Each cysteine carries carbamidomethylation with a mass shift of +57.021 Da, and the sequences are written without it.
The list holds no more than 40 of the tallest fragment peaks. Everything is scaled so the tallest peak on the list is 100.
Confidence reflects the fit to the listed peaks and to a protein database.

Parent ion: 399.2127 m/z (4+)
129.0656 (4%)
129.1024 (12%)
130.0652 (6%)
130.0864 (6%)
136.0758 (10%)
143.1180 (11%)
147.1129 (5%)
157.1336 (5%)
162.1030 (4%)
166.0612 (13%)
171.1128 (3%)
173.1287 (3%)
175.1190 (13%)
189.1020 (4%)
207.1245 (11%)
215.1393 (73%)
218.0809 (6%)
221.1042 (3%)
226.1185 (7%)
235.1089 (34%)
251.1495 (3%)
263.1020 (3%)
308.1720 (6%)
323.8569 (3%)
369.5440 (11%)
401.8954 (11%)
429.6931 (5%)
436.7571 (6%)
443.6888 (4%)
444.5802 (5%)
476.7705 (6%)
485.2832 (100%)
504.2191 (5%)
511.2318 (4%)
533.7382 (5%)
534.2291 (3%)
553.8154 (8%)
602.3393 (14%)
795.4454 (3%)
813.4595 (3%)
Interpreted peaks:
- 175.1190: y1+
- 436.7571: y7++
- 485.2832: y8++
- 323.8569: y8+++
- 553.8154: y9++
- 369.5440: y9+++
- 602.3393: y10++
- 401.8954: y10+++
- 444.5802: y12+++
- 263.1020: b2+
- 476.7705: y8-NH3++
- 235.1089: a2+
- 129.0656: int GA
- 226.1185: int PQ
Candidates, best first:
- DFGAPHPQVQSVRR | 90%
Theoretical neutral mass: 1592.8172 Da; Matched intensity: 51%; Protein: Beta-crystallin B2 (CRYBB2, P43320); Organism: Homo sapiens; Specificity: one end was not made by the enzyme; Order not shown by the fragments: D1-F2, G3-A4, Q8-R13

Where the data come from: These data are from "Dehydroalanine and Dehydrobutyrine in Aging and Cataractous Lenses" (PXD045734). Species: Homo sapiens. Conditions of this sample: material: lens fiber cells; extract: urea-insoluble fraction; lens region: cortex. Protease for the digest: trypsin. The measurements used Q Exactive as the mass spectrometer and HCD for fragmentation.